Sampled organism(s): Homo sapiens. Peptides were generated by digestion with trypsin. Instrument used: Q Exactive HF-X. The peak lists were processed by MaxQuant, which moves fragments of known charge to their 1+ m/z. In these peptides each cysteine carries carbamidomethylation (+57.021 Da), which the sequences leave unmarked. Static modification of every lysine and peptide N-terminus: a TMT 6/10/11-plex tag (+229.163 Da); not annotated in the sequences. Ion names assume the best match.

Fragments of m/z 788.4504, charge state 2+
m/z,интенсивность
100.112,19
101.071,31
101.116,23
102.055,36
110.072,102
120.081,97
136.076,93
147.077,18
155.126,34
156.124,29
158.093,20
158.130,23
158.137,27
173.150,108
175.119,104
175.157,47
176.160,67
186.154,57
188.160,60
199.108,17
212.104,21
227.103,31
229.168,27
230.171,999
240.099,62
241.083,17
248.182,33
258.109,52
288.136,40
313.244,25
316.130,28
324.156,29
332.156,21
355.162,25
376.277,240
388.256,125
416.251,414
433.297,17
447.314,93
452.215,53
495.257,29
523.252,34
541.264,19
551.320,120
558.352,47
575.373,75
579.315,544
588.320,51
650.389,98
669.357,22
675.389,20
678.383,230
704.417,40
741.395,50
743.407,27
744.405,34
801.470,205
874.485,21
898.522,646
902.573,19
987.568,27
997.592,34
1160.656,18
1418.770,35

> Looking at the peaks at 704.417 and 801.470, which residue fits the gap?
The residue matching the gap of 97.053 is proline (P), residue mass 97.053.

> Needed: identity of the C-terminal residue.
Lysine [K].

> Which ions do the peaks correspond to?
376.277: y1 +K
447.314: y2 +A
575.373: y3 +Q
704.417: y4 +E
801.470: y5 +P
898.522: y6 +P
997.592: y7 +V
1160.656: y8 +Y
416.251: b1 +W
579.315: b2 +Y
678.383: b3 +V
558.352: y3-NH3
388.256: a1
551.320: a2
650.389: a3
199.108: PE-CO internal
227.103: PE internal
240.099: EQ-H2O internal
258.109: EQ internal
324.156: PPE internal
355.162: PEQ internal
452.215: PPEQ internal
523.252: PPEQA internal
101.071: immonium Q
102.055: immonium E
136.076: immonium Y
230.171: cleaved tag

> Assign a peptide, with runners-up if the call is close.
1. WYVPPEQAK	99%

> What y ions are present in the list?
y1, y2, y3, y4, y5, y6, y7 and y8.